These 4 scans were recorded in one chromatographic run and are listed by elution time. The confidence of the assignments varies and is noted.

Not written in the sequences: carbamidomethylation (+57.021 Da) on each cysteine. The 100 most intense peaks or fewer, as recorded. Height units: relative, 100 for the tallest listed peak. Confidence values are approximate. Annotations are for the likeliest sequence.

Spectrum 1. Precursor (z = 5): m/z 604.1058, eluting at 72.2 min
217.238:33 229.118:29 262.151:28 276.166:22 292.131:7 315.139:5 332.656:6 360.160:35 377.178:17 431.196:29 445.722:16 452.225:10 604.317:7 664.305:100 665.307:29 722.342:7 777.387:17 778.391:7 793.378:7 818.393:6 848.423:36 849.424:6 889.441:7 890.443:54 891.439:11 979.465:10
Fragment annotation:
- y2 +SR, 262.151
- y3 +D, 377.178
- y8, 818.393
- y9 +A, 889.441
- b2 +YQ, 292.131
- b13-NH3++, 793.378
Proposed peptides:
1. YQPNHTQVTIYKEAGHLFAGDGIVDSR: 60%
2. none of these: 40%

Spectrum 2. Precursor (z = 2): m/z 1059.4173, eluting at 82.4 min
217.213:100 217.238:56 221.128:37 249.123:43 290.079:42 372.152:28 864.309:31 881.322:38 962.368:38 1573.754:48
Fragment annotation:
- b2 +TF, 249.123
- b8, 881.322
- b9-H2O, 962.368
- a2, 221.128
- internal GANE, 372.152
Proposed peptides:
1. TFTDDGDEVGANECESCVI: 60%
2. none of these: 40%

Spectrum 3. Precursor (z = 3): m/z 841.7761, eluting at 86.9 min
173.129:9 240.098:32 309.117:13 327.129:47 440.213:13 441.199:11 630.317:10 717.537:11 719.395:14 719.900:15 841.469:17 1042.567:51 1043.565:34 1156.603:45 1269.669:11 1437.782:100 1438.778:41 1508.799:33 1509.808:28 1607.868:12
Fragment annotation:
- y8, 1042.567
- y9 +N, 1156.603
- y10 +I, 1269.669
- y12 +PA, 1437.782
- y12++, 719.395
- y13 +A, 1508.799
- y14 +V, 1607.868
- b2-H2O, 240.098
- b3-H2O, 327.129
- b4-H2O, 440.213
- b4-NH3, 441.199
- y12++ 13C, 719.900
- y8 13C, 1043.565
- y12 13C, 1438.778
- y13 13C, 1509.808
Proposed peptides:
1. EQSLEDTIVAPAINPNQEIWKK: 60%
2. none of these: 40%

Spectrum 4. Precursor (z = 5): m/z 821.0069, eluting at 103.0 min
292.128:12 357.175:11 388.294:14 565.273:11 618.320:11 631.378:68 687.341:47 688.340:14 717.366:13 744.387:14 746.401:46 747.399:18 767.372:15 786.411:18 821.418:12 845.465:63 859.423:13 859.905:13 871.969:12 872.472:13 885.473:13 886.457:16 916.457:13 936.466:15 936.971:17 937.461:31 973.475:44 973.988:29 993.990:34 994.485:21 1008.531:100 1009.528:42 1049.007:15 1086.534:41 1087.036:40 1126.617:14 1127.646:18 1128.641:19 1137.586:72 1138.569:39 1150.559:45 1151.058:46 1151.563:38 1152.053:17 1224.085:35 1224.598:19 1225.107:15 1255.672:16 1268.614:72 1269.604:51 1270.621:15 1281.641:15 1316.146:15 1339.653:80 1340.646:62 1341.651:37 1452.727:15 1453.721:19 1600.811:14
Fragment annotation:
- y3 +LKK, 388.294
- y6 +GAD, 631.378
- y7 +D, 746.401
- y8 +V, 845.465
- y9 +Y, 1008.531
- y10 +E, 1137.586
- y11 +M, 1268.614
- y12 +A, 1339.653
- y13 +L, 1452.727
- b20-NH3++, 1086.534
- b24-H2O++, 1316.146
- internal ELN, 357.175
- y7 13C, 747.399
- y9 13C, 1009.528
- b20-NH3++ 13C, 1087.036
- y12 13C, 1340.646
- y12 13C2, 1341.651
- y13 13C, 1453.721
Proposed peptides:
1. AMAELNHPNIVAIRDIGEEDGQQFLAMEYVDGADLKK: 90%
Modified residues: none; Monoisotopic mass: 4099.9983 Da

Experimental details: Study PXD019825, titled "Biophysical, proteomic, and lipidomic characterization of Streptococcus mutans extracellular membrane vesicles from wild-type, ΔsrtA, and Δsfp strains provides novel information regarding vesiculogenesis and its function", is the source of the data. Sample origin: Streptococcus mutans serotype C. Experimental condition: material: cytoplasmic membrane; medium: Terleckyj defined medium; genotype: sfp deletion. For digestion, trypsin was used. Tandem mass spectra were obtained on Q Exactive HF.